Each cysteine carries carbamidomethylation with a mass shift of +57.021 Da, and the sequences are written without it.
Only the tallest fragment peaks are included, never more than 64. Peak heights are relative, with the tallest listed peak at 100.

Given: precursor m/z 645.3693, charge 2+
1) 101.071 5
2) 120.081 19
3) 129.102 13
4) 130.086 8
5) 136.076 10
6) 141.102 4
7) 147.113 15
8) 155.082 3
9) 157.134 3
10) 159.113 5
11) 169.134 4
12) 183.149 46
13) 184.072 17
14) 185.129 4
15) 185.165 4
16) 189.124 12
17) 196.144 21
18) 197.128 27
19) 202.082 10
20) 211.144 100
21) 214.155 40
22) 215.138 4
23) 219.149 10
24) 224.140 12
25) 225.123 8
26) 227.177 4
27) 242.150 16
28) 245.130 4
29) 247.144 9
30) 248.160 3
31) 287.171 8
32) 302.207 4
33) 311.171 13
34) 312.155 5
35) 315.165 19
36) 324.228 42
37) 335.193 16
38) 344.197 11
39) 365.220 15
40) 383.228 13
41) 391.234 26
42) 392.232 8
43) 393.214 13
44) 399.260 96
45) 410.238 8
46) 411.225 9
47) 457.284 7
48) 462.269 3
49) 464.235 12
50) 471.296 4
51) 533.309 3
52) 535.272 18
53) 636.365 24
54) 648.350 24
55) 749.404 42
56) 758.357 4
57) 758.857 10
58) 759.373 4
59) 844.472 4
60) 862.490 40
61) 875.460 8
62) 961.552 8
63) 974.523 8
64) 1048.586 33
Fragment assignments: a1 101.071, y1-H2O 129.102, y1-NH3 130.086, y1 147.113, a2 214.155, b2-H2O 224.140, b2-NH3 225.123, b2 242.150, y2 248.160, b3-H2O 311.171, b3-NH3 312.155, y3 335.193, internal-LTLA 399.260, b4-H2O 410.238, b4-NH3 411.225, y4 464.235, y5 535.272, precursor-H2O^2 636.365, y6 648.350, y7 749.404, y8-H2O 844.472, y8 862.490, y9 961.552, y10 1048.586
Potential peptides: {"QLSVLTLAESTK": "99%"}
Chemical formula: C56H100N14O20 | Intensity explained: 47% | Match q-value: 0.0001 | Precursor neutral mass: 1288.724 Da

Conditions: Digestion: trypsin. Measured on Q Exactive.